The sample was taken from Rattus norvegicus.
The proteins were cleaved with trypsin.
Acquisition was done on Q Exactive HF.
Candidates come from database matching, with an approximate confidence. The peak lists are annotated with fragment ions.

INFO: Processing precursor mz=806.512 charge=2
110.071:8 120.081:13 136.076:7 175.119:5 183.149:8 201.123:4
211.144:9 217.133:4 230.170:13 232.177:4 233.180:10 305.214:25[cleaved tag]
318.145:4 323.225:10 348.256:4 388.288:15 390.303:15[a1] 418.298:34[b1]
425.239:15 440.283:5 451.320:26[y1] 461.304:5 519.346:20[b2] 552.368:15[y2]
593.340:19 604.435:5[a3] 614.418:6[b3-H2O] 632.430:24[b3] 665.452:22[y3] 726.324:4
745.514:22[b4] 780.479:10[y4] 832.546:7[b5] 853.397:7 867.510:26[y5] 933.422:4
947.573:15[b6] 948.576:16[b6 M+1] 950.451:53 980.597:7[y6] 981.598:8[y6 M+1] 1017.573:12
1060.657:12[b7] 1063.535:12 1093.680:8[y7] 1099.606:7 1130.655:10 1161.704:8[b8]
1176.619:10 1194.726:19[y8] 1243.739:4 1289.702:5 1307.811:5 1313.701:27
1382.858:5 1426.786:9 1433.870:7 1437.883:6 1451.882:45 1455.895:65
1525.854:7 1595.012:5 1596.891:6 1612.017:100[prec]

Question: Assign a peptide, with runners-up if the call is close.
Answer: (tmtpro)-ITLLSDLTK(tmtpro)
Confidence: 0.99

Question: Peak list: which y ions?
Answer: y1, y2, y3, y4, y5, y6, y7 and y8.

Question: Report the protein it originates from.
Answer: Thioredoxin-dependent peroxide reductase, mitochondrial (Prdx3, Q9Z0V6), residues 159 to 167.

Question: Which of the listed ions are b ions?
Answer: b1, b2, b3, b4, b5, b6, b7 and b8.

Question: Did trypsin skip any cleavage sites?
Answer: Missed cleavages: none.